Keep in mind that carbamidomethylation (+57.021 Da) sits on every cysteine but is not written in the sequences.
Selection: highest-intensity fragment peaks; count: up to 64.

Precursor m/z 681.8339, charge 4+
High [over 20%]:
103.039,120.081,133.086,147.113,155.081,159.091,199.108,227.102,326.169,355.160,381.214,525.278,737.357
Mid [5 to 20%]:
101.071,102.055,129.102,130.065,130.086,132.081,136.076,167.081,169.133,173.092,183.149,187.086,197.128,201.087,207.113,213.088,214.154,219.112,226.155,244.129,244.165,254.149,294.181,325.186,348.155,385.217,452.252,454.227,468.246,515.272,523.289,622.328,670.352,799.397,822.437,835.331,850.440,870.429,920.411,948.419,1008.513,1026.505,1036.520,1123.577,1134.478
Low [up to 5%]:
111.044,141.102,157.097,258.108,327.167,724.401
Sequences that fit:
1. LDRAS[+79.9663]PDLWPEQLPGVAEFAASFK (near certain, 99%)
PTMs: phosphorylation on S5; Formula: C122H183N30O39P; Theoretical neutral mass: 2723.2996 Da; Precursor error: +2.5 ppm; Bond coverage: 13 of 23; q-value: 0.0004; Observed mass: 2723.306 Da
Annotation: 101.071 Q immonium | 102.055 E immonium | 120.081 F immonium | 129.102 y1-H2O | 130.086 y1-NH3 | 147.113 y1 | 155.081 internal PG | 157.097 internal GV | 159.091 W immonium | 173.092 internal AE-CO | 199.108 internal PE-CO | 201.087 internal AE | 213.088 internal PD | 219.112 internal FA | 227.102 internal PE | 254.149 internal PGV | 258.108 internal EQ | 294.181 y2 | 325.186 internal PGVA | 326.169 internal PDL | 327.167 y6-NH3^2+ | 348.155 internal AEF | 355.160 internal PEQ | 381.214 y3 | 385.217 b3 | 452.252 y4 | 454.227 internal PGVAE | 468.246 internal PEQL | 523.289 y5 | 525.278 b5-H3PO4 | 622.328 b6-H3PO4 | 670.352 y6 | 737.357 b7-H3PO4 | 799.397 y7 | 835.331 b7 | 850.440 b8-H3PO4 | 870.429 y8 | 948.419 b8 | 1008.513 y10-H2O | 1036.520 b9-H3PO4 | 1123.577 y11 | 1134.478 b9

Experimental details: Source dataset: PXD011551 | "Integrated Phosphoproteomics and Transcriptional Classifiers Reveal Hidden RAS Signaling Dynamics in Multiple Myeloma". The sample derives from Homo sapiens. Cleaved with trypsin. Recorded with HCD fragmentation (instrument: Q Exactive Plus).